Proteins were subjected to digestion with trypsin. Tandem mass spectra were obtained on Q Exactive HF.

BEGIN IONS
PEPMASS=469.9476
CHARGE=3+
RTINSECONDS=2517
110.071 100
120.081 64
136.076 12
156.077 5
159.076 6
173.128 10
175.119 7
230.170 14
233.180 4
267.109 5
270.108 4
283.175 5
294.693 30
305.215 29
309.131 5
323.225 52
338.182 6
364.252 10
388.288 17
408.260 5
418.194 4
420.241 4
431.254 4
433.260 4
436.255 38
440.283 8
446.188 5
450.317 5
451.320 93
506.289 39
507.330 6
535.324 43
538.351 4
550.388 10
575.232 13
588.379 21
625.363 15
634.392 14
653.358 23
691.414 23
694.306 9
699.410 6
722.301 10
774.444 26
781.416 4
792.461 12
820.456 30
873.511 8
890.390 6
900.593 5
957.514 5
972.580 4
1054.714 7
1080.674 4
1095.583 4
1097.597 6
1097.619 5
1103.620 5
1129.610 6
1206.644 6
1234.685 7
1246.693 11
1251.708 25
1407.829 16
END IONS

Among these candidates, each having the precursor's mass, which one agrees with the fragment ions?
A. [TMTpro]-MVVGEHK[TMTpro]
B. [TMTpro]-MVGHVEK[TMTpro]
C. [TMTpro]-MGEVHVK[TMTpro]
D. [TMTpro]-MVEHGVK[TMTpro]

A.

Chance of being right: 99%
Fragment annotation: 110.071 [imm H] | 267.109 [internal EH] | 294.693 [y2++] | 305.215 [tag ion] | 408.260 [a1+] | 436.255 [b1+] | 451.320 [y1+] | 507.330 [a2+] | 535.324 [b2+] | 588.379 [y2+] | 634.392 [b3+] | 691.414 [b4+] | 699.410 [y3-H2O+] | 774.444 [y4+] | 792.461 [a5+] | 820.456 [b5+] | 873.511 [y5+] | 957.514 [b6+] | 972.580 [y6+] | 1407.829 [parent+]